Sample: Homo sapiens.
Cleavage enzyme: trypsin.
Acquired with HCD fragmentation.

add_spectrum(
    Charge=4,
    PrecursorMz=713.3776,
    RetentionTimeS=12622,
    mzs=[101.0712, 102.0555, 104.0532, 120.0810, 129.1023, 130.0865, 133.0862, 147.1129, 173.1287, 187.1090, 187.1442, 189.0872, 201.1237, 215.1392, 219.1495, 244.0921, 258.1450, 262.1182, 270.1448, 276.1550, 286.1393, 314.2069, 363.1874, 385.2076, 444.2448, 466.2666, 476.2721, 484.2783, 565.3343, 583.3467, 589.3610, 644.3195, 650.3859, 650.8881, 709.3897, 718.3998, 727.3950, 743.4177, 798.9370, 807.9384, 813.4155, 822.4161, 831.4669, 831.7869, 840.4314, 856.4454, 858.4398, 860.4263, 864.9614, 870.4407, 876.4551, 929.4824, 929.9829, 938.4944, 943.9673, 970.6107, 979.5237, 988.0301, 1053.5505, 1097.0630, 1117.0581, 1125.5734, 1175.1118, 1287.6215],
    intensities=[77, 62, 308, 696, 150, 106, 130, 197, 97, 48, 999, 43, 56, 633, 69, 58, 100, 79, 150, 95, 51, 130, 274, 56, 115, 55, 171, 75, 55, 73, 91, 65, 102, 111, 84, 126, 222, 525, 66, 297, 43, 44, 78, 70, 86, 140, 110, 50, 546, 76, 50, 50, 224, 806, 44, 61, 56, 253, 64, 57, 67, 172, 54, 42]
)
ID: TLVSTVGSMVFNEGEAQRLIEILSEK
Assignment confidence: 0.99
PTMs: none; Protein's organism: Homo sapiens; Observed mass: 2849.481 Da
Annotated peaks:
mz,ion
101.07,Imm-Q
102.06,Imm-E
104.05,Imm-M
120.08,Imm-F
129.10,y1-18
130.09,y1-17
147.11,y1
173.13,internal-TV-28
187.11,internal-VS
187.14,a2
189.09,internal-ST
201.12,internal-TV
215.14,b2
244.09,internal-NE
258.15,y2-18
262.12,internal-FN
276.16,y2
314.21,b3
363.19,y3
476.27,y4
484.28,b5-18
583.35,b6-18
589.36,y5
650.39,y11(2+)
650.89,y11(2+) isotope
718.40,y6
727.40,b8-18
743.42,y13(2+)
798.94,y14-18(2+)
807.94,y14(2+)
856.45,y15-17(2+)
858.44,b9-18
864.96,y15(2+)
876.46,b9
929.48,y16-18(2+)
929.98,y16-17(2+)
938.49,y16(2+)
979.52,y17-17(2+)
988.03,y17(2+)
1053.55,y18(2+)
1097.06,y19(2+)
1117.06,y20-17(2+)
1125.57,y20(2+)
1175.11,y21(2+)